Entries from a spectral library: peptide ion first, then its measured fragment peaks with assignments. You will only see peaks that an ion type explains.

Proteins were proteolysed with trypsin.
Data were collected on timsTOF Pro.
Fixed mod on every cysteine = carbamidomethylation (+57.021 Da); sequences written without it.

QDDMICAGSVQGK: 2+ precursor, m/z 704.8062
204.13 5.2 [y2];
342.09 19.5 [b3-NH3];
359.12 26.8 [b3];
462.16 6.6 [a4];
473.13 16.2 [b4-NH3];
490.15 22.9 [b4];
518.29 9.3 [y5];
575.31 28.1 [y6];
585.23 8.4 [b5-H2O];
586.22 7.9 [b5-NH3];
603.24 27.4 [b5];
646.35 30.4 [y7];
695.79 51.5 [p-H2O^2];
696.29 85.7 [p-NH3^2];
789.35 6.1 [y8-NH3];
806.37 100.0 [y8];
873.30 5.5 [b8-H2O];
919.45 15.5 [y9];
1165.53 6.8 [y11]
How sure: almost certain